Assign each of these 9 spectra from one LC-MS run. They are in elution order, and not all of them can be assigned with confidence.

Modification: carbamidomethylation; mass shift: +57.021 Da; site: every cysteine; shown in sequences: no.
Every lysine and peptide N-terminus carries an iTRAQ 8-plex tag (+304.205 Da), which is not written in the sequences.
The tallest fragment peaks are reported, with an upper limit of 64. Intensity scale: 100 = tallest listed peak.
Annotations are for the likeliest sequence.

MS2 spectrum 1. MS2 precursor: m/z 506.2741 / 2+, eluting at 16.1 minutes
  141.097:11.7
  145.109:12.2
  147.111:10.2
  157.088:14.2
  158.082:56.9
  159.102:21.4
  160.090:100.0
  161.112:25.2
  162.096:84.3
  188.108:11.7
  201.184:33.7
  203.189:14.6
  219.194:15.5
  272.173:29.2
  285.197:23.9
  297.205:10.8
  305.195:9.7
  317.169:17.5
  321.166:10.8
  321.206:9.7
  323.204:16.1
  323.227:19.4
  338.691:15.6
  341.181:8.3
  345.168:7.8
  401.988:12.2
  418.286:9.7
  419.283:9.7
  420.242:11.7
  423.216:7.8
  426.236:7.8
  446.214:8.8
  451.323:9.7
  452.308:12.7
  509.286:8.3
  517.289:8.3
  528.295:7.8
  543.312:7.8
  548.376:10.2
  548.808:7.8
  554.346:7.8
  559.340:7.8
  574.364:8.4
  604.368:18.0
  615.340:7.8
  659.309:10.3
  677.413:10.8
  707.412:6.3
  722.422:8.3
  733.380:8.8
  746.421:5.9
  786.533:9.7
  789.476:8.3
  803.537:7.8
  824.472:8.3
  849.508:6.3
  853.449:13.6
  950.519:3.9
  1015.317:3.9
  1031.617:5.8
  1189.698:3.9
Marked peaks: none made
Leading candidate: no reliable match

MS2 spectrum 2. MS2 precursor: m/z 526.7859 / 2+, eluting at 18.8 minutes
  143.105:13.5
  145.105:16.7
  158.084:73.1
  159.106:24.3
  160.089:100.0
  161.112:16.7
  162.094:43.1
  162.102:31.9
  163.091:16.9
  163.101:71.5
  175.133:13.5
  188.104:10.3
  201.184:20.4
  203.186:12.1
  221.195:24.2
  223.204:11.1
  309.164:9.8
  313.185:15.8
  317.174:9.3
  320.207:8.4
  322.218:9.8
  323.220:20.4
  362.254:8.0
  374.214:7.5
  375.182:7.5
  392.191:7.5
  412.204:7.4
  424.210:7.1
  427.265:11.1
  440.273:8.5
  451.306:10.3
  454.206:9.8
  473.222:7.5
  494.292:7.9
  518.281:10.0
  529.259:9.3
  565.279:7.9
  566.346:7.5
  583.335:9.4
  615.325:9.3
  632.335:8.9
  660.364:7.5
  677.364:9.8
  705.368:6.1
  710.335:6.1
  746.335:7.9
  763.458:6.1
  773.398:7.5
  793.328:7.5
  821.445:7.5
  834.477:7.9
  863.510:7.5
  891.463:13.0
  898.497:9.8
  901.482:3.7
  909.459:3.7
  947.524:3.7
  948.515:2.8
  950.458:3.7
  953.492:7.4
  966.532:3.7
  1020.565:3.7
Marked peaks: none made
Leading candidate: no confident match

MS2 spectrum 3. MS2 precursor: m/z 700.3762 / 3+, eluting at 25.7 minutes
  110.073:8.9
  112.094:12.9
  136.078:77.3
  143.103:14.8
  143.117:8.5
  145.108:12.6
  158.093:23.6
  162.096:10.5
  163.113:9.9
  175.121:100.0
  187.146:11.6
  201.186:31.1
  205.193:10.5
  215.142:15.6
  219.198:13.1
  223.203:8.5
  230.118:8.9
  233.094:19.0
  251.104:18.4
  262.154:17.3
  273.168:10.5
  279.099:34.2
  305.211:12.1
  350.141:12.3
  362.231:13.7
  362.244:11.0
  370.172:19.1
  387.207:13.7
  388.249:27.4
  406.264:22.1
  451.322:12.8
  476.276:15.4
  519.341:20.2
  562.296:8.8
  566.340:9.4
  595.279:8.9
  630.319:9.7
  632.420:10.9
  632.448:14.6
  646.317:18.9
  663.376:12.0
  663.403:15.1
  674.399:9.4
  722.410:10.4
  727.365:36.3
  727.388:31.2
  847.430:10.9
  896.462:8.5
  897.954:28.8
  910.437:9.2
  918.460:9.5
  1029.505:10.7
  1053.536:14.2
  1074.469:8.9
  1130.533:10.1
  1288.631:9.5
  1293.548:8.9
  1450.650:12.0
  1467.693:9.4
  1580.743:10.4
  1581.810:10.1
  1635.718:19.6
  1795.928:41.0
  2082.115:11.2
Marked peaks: {"175.121": "y1", "630.319": "y6", "727.365": "y7", "1467.693": "y13", "847.430": "y15++", "406.264": "b1", "519.341": "b2", "632.420": "b3", "158.093": "y1-NH3", "370.172": "y3-NH3", "1029.505": "y9-NH3", "1450.650": "y13-NH3", "136.078": "imm Y", "305.211": "cleaved tag"}
Leading candidate: TIIYGNSYRPSGVPDR (0.85) / anything else (0.15)
Modifications: only the fixed ones
Matched intensity: 34%
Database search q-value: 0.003

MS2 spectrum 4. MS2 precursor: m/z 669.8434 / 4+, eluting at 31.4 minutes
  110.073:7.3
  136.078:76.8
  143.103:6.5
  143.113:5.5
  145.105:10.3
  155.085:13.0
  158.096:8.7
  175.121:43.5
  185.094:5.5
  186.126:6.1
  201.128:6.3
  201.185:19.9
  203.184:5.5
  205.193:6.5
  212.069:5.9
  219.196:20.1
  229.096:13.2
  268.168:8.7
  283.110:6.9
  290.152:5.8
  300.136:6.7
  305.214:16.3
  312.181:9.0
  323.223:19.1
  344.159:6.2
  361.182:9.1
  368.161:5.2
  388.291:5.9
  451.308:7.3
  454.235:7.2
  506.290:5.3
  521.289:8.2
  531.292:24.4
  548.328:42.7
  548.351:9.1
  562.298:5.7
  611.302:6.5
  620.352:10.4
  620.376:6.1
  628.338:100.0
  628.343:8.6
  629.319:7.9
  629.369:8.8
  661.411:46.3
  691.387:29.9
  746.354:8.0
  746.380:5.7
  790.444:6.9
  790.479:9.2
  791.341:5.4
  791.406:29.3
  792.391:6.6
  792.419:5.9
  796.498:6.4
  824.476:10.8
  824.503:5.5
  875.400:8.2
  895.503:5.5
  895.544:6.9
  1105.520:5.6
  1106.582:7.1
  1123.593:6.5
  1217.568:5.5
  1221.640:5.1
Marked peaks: none made
Leading candidate: unassigned

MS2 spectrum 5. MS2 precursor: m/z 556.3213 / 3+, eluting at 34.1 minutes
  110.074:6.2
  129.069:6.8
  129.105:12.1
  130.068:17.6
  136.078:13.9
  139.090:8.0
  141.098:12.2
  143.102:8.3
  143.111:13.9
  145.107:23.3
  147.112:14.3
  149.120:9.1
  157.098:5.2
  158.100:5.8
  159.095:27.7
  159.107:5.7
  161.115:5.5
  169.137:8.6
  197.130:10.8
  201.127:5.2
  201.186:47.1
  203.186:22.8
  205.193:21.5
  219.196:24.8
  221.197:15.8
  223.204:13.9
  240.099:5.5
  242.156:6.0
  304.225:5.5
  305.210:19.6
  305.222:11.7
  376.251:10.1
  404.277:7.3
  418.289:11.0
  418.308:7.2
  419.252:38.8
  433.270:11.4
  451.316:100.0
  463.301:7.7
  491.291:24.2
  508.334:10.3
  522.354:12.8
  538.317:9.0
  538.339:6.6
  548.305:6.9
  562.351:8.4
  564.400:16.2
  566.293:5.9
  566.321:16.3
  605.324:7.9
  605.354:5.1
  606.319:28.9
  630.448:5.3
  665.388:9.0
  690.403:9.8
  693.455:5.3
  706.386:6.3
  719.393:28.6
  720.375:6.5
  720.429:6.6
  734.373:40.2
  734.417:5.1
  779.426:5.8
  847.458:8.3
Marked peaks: {"451.316": "y1", "522.354": "y2", "419.252": "b1", "605.324": "b2", "305.210": "cleaved tag"}
Leading candidate: NWRANQAAK (0.35) / AESEPREIK (0.05) / anything else (0.60)
Another sequence also explains some of the peaks.

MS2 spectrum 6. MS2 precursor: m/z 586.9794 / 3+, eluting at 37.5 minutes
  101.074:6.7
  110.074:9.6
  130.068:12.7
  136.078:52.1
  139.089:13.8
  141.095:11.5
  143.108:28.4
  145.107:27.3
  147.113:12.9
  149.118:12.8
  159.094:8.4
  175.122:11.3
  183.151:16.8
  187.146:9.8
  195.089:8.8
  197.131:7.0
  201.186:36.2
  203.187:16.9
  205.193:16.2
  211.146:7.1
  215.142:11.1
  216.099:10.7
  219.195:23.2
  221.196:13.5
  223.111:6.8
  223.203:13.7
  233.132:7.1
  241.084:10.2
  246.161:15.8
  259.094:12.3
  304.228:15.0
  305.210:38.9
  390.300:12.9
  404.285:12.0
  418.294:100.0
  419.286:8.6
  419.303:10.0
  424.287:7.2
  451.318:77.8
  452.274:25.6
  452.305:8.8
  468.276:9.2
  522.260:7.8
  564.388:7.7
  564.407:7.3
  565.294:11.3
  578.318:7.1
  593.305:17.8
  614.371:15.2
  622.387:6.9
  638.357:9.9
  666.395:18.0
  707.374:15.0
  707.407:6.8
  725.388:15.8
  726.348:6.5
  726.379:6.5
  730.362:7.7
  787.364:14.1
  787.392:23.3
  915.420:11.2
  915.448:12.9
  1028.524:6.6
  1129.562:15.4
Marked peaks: {"451.318": "y1", "614.371": "y2", "452.274": "b1", "638.357": "b2", "725.388": "b3", "707.374": "b3-H2O", "424.287": "a1", "136.078": "imm Y", "159.094": "imm W", "305.210": "cleaved tag"}
Leading candidate: FWSYEQYK (0.65) / anything else (0.35)

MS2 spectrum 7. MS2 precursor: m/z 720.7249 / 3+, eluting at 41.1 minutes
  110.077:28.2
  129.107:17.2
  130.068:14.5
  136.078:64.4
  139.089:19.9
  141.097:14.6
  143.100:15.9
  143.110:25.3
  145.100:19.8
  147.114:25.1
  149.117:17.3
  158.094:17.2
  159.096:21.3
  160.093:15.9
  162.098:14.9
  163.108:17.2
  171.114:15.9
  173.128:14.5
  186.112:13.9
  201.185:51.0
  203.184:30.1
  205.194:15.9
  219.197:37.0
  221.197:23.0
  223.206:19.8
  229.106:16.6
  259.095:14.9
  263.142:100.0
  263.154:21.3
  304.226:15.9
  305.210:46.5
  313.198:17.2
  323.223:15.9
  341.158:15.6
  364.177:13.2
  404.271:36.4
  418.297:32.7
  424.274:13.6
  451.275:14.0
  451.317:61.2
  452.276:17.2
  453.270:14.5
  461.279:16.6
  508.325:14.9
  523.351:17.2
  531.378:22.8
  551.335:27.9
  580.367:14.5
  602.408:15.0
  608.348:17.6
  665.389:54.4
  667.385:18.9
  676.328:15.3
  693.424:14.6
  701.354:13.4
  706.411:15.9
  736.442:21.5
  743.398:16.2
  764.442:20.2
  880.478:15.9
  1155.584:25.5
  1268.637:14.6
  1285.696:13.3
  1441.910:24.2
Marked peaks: none made
Leading candidate: unknown

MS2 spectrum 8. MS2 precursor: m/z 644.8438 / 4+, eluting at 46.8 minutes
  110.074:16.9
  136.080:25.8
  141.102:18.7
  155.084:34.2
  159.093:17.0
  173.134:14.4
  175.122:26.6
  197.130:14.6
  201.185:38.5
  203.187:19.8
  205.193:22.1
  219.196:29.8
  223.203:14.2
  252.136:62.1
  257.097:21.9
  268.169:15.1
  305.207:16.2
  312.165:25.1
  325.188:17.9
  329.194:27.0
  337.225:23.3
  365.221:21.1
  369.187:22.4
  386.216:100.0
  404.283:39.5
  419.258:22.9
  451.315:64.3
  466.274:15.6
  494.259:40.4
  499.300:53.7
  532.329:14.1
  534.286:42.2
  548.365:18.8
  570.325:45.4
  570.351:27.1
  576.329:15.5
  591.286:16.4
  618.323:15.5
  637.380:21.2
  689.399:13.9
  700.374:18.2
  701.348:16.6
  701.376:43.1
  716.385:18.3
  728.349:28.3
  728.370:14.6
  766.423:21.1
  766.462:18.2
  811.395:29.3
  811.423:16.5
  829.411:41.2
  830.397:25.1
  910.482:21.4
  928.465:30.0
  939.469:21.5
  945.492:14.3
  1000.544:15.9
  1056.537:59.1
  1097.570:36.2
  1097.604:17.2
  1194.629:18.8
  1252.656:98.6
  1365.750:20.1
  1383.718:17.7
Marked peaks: {"175.122": "y1", "329.194": "y3", "386.216": "y4", "499.300": "y5", "570.325": "y6", "701.376": "y7", "1000.544": "y10", "1097.570": "y11", "1194.629": "y12", "419.258": "b1", "312.165": "y3-NH3", "369.187": "y4-NH3", "811.395": "b5-NH3", "910.482": "b6-NH3", "1252.656": "b9-NH3", "1365.750": "b10-NH3", "252.136": "int. PPG", "325.188": "int. LGPG", "365.221": "int. LPPG", "494.259": "int. PPGLE", "110.074": "imm H"}
Leading candidate: NNGHTVQLTLPPGLEMALGPGR (0.90)
Modifications: only the fixed ones
Matched intensity: 43%
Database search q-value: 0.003

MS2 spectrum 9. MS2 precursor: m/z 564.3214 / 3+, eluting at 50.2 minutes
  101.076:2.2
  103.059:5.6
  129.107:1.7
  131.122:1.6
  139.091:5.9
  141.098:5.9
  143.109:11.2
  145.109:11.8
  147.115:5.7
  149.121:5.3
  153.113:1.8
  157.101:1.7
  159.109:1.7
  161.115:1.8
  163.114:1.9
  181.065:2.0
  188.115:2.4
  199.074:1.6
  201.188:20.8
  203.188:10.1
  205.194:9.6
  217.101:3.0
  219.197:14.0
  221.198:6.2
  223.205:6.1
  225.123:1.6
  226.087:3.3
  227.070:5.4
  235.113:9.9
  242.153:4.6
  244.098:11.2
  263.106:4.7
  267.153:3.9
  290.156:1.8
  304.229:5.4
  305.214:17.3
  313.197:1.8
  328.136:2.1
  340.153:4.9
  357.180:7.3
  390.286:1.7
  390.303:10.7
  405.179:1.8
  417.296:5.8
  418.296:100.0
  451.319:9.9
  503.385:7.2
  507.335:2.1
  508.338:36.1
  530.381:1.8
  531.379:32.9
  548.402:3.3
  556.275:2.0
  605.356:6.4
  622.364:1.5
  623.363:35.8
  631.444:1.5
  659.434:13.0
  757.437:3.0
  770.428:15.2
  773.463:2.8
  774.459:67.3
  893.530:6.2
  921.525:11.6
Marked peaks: none made
Leading candidate: unknown

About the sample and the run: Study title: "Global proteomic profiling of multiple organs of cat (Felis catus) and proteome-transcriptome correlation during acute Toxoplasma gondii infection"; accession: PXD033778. Taxon: Felis catus. Conditions of this sample: time: 7 days post-infection. Proteolysis: trypsin. Instrument for these spectra: TripleTOF 5600.